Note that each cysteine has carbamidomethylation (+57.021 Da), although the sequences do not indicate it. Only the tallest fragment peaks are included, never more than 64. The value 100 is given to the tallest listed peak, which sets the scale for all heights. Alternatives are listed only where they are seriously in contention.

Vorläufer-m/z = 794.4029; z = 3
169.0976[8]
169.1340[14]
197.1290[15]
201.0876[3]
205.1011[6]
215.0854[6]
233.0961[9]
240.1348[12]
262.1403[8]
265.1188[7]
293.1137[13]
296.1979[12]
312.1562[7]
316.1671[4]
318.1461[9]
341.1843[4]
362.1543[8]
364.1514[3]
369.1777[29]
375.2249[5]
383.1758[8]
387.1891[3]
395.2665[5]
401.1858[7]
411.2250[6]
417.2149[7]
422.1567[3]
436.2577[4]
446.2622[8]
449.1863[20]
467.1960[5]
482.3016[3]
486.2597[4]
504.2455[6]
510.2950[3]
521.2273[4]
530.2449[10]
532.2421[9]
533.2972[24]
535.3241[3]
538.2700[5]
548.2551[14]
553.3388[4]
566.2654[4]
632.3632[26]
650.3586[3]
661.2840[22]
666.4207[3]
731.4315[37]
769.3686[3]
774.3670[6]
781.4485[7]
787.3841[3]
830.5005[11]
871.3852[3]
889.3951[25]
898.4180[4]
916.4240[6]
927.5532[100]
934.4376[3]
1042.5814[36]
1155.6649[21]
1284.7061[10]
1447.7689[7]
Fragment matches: 262.1403 [y2 +DK], 375.2249 [y3 +L], 446.2622 [y4 +A], 533.2972 [y5 +S], 632.3632 [y6 +V], 731.4315 [y7 +V], 830.5005 [y8 +V], 927.5532 [y9 +P], 1042.5814 [y10 +D], 1155.6649 [y11 +L], 1284.7061 [y12 +E], 1447.7689 [y13 +Y], 233.0961 [b2 +MT], 467.1960 [b4 +FS], 566.2654 [b5 +V], 934.4376 [b9], 215.0854 [b2-18], 362.1543 [b3-18], 449.1863 [b4-18], 548.2551 [b5-18], 787.3841 [b8-18], 916.4240 [b9-18], 205.1011 [a2], 538.2700 [a5], 169.0976 [internal PA], 169.1340 [internal VP-28], 197.1290 [internal VP], 201.0876 [internal AE], 240.1348 [internal PAA], 265.1188 [internal EY-28], 293.1137 [internal EY], 296.1979 [internal PVV], 312.1562 [internal DPV], 364.1514 [internal AEY], 369.1777 [internal PAAE], 387.1891 [internal SALD], 395.2665 [internal PVVV], 411.2250 [internal DPVV], 422.1567 [internal EYE], 482.3016 [internal PVVVS], 521.2273 [internal YELD], 532.2421 [internal PAAEY], 553.3388 [internal PVVVSA], 661.2840 [internal PAAEYE]
ID: MTFSVPAAEYELDPVVVSALDK
Estimated confidence: 99%
Mods: none
Molecular formula: C108H169N23O35S
Intensity explained: 82%
Cleavages seen: 15 of 21
Protein: Citrate synthase (gltA2, A0ABY3Z882)
Taxon: Streptomyces rimosus

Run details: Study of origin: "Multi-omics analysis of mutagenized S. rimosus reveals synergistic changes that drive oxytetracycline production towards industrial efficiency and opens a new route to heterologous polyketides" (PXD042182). The sample derives from Streptomyces rimosus subsp. rimosus. Sample conditions: material: cells. The proteins were cleaved with trypsin. What were the spectra measured on? Q Exactive HF. Where isotope peaks gave a fragment's charge, it was converted to its singly charged m/z.